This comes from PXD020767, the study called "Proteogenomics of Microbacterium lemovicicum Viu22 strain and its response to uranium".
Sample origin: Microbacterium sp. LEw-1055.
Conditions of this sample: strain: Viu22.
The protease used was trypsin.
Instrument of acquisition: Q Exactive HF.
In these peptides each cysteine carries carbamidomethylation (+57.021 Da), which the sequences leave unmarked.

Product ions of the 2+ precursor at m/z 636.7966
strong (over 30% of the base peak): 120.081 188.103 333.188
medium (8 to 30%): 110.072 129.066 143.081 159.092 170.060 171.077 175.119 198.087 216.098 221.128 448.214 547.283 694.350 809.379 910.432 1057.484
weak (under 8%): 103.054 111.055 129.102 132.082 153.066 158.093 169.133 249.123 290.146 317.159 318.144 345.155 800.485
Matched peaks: 175.119 -> y1 | 333.188 -> y3 | 448.214 -> y4 | 547.283 -> y5 | 694.350 -> y6 | 809.379 -> y7 | 910.432 -> y8 | 216.098 -> b2 | 158.093 -> y1-NH3 | 198.087 -> b2-H2O | 345.155 -> b3-H2O | 188.103 -> a2 | 221.128 -> internal TF-CO | 249.123 -> internal TF | 120.081 -> immonium F
Shortlist:
1) NTFTDFVDSAR	99%
Elemental formula: C55H81N15O20 | Precursor mass error: +0.3 ppm